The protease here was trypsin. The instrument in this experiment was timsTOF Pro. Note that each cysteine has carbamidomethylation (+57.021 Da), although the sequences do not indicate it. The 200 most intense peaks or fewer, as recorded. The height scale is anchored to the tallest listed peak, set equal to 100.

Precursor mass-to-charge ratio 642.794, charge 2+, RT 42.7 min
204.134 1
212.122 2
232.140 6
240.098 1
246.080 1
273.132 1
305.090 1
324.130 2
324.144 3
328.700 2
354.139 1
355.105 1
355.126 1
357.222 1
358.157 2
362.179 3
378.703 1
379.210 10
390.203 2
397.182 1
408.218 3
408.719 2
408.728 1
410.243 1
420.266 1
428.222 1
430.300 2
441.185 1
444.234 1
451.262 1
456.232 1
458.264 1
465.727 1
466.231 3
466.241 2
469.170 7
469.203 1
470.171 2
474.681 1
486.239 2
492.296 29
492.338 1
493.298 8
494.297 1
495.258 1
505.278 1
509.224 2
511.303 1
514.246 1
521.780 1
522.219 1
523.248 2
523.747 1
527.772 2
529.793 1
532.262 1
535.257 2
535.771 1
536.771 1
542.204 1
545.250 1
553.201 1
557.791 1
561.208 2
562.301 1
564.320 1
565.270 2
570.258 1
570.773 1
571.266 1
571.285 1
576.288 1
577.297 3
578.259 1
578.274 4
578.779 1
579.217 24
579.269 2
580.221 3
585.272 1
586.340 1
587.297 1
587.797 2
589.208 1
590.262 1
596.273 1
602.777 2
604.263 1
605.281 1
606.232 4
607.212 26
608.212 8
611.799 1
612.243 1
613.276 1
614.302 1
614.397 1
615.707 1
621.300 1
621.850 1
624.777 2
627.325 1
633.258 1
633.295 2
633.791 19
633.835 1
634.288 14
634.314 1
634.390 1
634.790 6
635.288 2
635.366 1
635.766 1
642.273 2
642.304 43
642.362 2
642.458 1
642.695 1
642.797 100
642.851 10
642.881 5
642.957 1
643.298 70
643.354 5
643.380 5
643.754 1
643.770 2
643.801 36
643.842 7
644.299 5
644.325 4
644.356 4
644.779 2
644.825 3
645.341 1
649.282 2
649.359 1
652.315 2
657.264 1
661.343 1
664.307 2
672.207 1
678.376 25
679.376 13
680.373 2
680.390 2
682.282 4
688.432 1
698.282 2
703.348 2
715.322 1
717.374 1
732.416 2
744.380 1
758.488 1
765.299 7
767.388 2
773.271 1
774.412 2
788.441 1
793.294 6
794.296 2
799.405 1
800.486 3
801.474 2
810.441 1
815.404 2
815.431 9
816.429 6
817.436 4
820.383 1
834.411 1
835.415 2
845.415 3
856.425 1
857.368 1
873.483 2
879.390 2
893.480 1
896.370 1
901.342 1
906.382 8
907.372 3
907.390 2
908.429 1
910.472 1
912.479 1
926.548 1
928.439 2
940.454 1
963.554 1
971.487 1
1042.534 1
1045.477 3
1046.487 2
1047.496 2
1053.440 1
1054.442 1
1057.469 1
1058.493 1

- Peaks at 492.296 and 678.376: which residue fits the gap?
  The gap equals 186.080 and corresponds to tryptophan (W), which has a residue mass of 186.079.

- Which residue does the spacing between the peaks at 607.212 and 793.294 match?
  Difference 186.082, in line with tryptophan (W) (residue mass 186.079).

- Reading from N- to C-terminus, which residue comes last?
  It is arginine (R).

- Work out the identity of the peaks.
  492.296 y4; 607.212 b5; 678.376 y5; 579.217 a5; 633.791 prec-H2O^2+; 634.288 prec-H2O^2+ isotope; 679.376 y5 isotope; 379.210 y3; 815.431 y6; 608.212 b5 isotope; 493.298 y4 isotope; 906.382 b7; 765.299 a6; 793.294 b6; 232.140 y2; 816.429 y6 isotope; 634.790 prec-H2O^2+ 2nd isotope; 578.274 y9-H2O^2+; 817.436 y6 2nd isotope; 1045.477 y8; 408.218 y6^2+; 324.144 internal-HW; 362.179 y3-NH3; 580.221 a5 isotope; 1046.487 y8 isotope; 635.288 prec-H2O^2+ 3rd isotope; 794.296 b6 isotope; 408.719 y6^2+ isotope; 907.390 b7 isotope; 1047.496 y8 2nd isotope; 523.248 y8^2+; 589.208 b5-H2O; 240.098 b2; 465.727 y7^2+; 494.297 y4 2nd isotope; 578.779 y9-H2O^2+ isotope; 514.246 y8-H2O^2+; 355.126 b3; 1054.442 b8 isotope; 661.343 y5-NH3; 523.747 y8^2+ isotope; 1053.440 b8

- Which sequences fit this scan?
  1) (pyro)-QQDDHWLFGR	very strong

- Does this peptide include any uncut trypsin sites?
  No site was missed.

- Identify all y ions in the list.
  y2, y3, y4, y5, y6, y7 and y8.

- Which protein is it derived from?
  Intersectin-1 (XAT740_LOCUS16006, A0A814KTF3, Adineta ricciae), residues 813 to 822 (other genes whose proteins hold it: 2).